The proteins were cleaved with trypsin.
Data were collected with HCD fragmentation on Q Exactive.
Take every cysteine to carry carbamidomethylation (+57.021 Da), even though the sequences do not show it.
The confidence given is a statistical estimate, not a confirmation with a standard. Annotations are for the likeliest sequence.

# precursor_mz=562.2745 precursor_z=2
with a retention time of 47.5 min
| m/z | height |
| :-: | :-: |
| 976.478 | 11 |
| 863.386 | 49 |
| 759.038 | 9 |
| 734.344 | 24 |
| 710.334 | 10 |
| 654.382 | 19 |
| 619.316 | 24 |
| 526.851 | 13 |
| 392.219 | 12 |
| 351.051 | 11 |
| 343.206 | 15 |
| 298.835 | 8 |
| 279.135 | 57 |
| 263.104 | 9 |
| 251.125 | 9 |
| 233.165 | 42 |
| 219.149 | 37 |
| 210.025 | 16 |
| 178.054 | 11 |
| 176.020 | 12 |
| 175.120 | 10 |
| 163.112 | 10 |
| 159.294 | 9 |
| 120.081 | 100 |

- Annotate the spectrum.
  175.120 y1 | 343.206 y3 | 619.316 y5 | 734.344 y6 | 863.386 y7 | 976.478 y8 | 233.165 a2 | 120.081 imm. F

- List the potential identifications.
  * FLEDFEPAR: 99%

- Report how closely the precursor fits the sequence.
  The error is -0.1 ppm relative to the theoretical m/z of 562.2746.

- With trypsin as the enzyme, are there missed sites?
  Missed sites: 0.

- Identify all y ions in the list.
  y1, y3, y5, y6, y7 and y8.

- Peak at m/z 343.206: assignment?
  The m/z 343.206 peak is y3, meaning the last 3 residues (PAR), charge 1+.